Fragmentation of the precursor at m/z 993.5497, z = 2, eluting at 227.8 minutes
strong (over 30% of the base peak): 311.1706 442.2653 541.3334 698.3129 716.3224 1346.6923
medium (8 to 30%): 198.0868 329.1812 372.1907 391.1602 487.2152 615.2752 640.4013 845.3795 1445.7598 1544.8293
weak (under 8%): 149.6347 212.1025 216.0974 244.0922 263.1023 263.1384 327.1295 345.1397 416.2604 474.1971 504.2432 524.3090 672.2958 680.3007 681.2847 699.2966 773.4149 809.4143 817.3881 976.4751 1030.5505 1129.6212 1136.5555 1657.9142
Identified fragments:
| m/z | ion |
|---|---|
| 416.26 | y3 |
| 1136.56 | y9 |
| 1346.69 | y11 |
| 1445.76 | y12 |
| 1544.83 | y13 |
| 1657.91 | y14 |
| 216.10 | b2 |
| 329.18 | b3 |
| 442.27 | b4 |
| 541.33 | b5 |
| 640.40 | b6 |
| 198.09 | b2-H2O |
| 311.17 | b3-H2O |
Candidate peptides:
1. [Carbamidomethyl]-ASLLVVPLFETVEDLQR (very low, 35%)

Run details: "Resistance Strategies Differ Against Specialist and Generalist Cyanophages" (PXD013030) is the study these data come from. The study examines how naturally resistant marine Synechococcus cyanobacteria resist infection by specialist and generalist cyanophages, and whether resistance acts outside the cell (blocking entry) or inside it (arrest during infection). Proteomics was run on cyanobacterial cultures infected with cyanophages, plus an uninfected culture. Sample details: organism: Synechococcus; treatment: uninfected. Digestion protease: trypsin. Mass spectrometer: Q Exactive. Fragmentation method: HCD.